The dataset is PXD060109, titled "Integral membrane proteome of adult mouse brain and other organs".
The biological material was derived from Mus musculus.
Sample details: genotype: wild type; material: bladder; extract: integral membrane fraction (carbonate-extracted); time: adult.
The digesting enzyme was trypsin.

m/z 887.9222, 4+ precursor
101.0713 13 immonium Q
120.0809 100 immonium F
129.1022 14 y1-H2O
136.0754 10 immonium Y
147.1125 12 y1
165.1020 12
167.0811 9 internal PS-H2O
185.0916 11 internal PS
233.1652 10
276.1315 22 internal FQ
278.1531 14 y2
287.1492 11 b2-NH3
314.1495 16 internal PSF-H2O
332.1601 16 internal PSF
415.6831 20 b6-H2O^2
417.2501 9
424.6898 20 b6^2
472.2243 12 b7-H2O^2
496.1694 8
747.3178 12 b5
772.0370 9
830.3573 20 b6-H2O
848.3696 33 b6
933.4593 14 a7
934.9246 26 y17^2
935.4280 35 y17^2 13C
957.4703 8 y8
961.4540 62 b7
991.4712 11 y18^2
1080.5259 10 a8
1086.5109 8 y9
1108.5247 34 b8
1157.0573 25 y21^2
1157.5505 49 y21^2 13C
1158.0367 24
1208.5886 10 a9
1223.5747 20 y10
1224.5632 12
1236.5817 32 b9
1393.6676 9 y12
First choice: FRC(cam)PE(cam)TLFQPSFIGMESAGIHETTYNSIMK
Reliability: doubtful, 20%
Alternative assignments: (cam)-FRC(cam)PETLFQPSFIGMESAGIHETTYNSIMK (doubtful, 15%); none of these (leaning, 65%)